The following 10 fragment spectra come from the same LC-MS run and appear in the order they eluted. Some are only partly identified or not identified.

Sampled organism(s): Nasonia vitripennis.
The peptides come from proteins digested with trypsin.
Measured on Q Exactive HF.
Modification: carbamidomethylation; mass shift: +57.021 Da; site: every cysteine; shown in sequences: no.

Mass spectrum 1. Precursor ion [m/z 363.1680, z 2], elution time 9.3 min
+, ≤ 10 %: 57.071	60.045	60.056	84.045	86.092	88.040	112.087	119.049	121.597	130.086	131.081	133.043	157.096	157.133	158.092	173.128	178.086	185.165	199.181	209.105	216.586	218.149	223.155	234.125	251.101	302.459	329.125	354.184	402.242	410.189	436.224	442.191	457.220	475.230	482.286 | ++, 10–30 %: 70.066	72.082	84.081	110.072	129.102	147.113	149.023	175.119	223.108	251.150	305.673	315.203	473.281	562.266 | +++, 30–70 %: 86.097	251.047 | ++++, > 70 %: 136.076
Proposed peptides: unidentified

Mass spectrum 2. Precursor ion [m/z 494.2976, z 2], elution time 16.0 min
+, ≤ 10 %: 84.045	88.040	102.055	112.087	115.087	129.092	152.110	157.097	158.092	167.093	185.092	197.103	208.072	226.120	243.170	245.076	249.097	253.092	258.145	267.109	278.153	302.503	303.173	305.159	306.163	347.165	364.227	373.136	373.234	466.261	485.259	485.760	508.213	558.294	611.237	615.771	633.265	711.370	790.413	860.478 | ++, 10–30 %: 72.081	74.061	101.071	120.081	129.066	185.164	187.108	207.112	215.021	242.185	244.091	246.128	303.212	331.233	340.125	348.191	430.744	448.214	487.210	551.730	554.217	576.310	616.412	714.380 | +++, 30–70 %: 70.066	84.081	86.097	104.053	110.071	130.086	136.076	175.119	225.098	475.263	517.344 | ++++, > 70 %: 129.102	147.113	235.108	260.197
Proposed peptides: unassigned

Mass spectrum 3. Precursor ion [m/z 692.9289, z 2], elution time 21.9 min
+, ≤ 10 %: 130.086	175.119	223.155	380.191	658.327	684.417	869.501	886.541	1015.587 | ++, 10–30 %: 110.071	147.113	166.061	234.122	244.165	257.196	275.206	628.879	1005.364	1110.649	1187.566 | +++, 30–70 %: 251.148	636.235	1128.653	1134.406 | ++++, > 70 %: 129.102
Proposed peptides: unassigned

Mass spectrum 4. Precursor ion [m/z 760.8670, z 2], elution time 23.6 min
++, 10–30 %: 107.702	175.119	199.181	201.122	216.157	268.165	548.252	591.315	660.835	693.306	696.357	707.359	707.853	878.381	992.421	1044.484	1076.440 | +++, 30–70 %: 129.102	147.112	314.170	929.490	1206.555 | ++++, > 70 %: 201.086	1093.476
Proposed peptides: no peptide assigned

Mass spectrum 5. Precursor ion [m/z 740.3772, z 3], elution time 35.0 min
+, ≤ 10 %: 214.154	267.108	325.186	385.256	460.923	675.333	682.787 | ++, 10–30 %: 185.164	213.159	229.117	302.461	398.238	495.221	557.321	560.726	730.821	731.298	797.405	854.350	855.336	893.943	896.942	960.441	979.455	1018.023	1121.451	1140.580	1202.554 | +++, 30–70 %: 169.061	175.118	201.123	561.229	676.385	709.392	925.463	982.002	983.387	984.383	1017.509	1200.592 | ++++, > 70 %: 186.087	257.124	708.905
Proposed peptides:
1) GQALGYTQSLPNKDTHLM(ox)TK (confidence 90%)
Explained peaks:
mz,ion
169.061,b2-NH3+
186.087,b2+
257.124,b3+
325.186,int LPN
896.942,y15++
925.463,y16++
982.002,y17++
1017.509,y18++
1200.592,y10+

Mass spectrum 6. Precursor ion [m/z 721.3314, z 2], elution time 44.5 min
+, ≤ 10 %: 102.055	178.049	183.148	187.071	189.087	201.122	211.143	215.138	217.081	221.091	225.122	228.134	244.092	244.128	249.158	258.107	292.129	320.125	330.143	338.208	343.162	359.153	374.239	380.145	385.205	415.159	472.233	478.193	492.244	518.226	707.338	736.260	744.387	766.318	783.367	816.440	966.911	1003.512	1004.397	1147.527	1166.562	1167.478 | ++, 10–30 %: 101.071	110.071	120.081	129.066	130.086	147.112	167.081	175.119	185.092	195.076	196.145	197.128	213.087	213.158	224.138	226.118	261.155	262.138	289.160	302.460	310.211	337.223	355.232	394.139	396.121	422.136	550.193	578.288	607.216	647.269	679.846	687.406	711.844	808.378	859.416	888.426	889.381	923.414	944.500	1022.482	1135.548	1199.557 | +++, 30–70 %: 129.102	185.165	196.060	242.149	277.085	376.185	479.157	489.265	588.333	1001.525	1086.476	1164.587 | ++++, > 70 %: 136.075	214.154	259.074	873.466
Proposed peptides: no peptide assigned
Seems to contain ions of: EM(ox)YGAGEVVLNDK/2 at m/z 720.84, with y1+ 147.112, y2+ 262.138, b2+ 277.085, y3+ 376.185, y4+ 489.265, y5+ 588.333, y6+ 687.406, y7+ 816.440, y8+ 873.466, y9+ 944.500, y10+ 1001.525, y11+ 1164.587

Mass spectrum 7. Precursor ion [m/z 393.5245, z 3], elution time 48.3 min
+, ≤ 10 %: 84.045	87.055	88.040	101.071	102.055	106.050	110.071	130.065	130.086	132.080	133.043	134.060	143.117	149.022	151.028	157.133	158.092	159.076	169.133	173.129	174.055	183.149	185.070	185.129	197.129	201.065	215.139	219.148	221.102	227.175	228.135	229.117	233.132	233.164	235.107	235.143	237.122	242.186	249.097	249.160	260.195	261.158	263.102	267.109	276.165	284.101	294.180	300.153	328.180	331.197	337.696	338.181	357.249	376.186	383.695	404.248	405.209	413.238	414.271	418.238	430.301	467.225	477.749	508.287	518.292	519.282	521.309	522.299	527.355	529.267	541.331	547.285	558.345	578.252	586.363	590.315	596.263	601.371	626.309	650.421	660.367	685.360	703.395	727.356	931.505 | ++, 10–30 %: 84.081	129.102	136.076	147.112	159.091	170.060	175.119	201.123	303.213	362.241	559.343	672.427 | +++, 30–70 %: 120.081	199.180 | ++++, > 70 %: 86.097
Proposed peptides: none found

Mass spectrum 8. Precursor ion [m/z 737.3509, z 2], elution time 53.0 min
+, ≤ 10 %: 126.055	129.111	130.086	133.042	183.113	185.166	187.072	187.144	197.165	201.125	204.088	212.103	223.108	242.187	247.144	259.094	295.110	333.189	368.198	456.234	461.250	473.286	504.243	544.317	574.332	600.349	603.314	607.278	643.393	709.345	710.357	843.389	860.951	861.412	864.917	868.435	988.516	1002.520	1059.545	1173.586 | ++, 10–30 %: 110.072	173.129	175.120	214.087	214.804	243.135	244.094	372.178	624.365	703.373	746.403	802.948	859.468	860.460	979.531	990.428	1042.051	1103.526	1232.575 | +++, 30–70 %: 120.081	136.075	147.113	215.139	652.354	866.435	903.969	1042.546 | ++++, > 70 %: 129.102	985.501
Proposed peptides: no reliable match
Seems to contain ions of: SLTNAESEVAALNR/2 at m/z 737.88, with y1+ 175.120, b2+ 201.125, y4+ 473.286, y5+ 544.317, y6+ 643.393, y8+ 859.468, y10+ 1059.545, y11+ 1173.586

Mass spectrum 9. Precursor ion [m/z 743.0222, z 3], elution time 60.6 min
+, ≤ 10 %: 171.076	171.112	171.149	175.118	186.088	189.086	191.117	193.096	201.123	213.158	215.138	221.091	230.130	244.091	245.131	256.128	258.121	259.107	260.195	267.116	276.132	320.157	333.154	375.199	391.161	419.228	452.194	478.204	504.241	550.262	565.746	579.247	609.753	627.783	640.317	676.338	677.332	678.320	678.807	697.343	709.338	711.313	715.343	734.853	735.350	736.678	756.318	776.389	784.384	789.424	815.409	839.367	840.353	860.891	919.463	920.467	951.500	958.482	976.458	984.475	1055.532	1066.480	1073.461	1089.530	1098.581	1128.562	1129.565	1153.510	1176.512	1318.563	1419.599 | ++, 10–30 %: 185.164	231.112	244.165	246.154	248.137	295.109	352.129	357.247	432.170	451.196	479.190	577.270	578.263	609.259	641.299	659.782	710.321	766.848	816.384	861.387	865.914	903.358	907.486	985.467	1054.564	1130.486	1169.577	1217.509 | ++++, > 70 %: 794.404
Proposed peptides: none found
Seems to contain ions of: QFGYVVLTTSGGIM(ox)DHEEAR/3 at m/z 742.69, with y1+ 175.118, y2+ 246.154, b2+ 276.132, b3+ 333.154, y3+ 375.199, y4+ 504.241, y5+ 641.299, y7+ 903.358, y9+ 1073.461, y10+ 1130.486, y12+ 1318.563

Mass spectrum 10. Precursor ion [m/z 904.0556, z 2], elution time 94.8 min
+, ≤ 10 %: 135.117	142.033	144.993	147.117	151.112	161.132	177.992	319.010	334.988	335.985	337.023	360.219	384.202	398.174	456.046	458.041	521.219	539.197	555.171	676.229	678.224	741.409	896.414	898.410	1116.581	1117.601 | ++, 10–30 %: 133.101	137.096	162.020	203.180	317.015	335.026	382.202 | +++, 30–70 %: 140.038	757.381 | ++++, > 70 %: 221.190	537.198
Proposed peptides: no peptide assigned